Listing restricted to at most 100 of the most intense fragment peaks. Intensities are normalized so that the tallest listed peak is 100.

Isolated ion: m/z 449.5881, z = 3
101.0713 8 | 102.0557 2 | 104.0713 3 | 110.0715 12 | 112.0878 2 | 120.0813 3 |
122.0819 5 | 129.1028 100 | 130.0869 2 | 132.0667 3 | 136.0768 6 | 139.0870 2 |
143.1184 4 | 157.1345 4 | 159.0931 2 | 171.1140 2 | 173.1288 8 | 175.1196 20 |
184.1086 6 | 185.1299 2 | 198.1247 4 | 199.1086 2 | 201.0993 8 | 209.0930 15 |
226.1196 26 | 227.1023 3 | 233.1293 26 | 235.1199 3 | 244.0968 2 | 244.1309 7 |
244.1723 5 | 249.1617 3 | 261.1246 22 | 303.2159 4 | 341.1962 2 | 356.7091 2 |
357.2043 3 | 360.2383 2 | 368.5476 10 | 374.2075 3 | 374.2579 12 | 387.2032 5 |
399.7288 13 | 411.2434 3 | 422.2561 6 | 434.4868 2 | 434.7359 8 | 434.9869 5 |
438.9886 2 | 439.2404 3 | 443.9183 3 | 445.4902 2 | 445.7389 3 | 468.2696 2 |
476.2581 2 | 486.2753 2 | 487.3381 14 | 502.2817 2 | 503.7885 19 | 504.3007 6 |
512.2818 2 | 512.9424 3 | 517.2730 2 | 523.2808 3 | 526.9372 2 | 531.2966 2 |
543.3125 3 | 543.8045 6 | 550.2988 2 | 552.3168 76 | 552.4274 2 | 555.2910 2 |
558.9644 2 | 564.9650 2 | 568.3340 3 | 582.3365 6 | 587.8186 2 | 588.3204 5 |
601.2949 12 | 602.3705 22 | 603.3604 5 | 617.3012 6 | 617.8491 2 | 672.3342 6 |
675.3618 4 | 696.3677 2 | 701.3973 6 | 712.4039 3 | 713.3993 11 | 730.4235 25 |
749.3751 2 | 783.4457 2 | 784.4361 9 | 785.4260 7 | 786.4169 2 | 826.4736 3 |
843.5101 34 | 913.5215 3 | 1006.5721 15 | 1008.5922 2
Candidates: {"DKPYLQDLAKR": "confident"}
Modified residues: none
Precursor error: +5.2 ppm
Backbone bonds with an ion: 9 of 10
From protein: Pterin binding enzyme (DEACI_0769, A0A8S0Y358)
Position in protein: 23-33
Measured neutral mass: 1345.742 Da
Residues whose order the peaks leave open: L8-A9
Ions assigned: Imm-Q = 101.0713, Imm-R-NH3 = 112.0878, Imm-Y = 136.0768, internal LA-CO = 157.1345, y1 = 175.1196, internal LA = 185.1299, b2-H2O = 226.1196, b2-NH3 = 227.1023, internal PY-CO = 233.1293, b2 = 244.1309, y4++ = 244.1723, internal PY = 261.1246, y2 = 303.2159, y6-H2O++ = 356.7091, y6-NH3++ = 357.2043, y9+++ = 368.5476, internal PYL = 374.2075, y10+++ = 411.2434, y7++ = 422.2561, y4 = 487.3381, y8++ = 503.7885, y9-H2O++ = 543.3125, y9-NH3++ = 543.8045, y9++ = 552.3168, y5 = 602.3705, y6-NH3 = 713.3993, y6 = 730.4235, y7-NH3 = 826.4736, y7 = 843.5101, y8 = 1006.5721

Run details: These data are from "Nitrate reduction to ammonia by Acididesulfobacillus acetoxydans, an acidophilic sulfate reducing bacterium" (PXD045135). Sample: Acididesulfobacillus acetoxydans. The sample: strain: DSM 29876; material: cells; medium: anoxic basal medium with glycerol and yeast extract; time: mid-exponential phase; treatment: nitrate as electron acceptor (20 mM nitrate). The protease here was trypsin. Instrument = Orbitrap Exploris 480; fragmentation = HCD.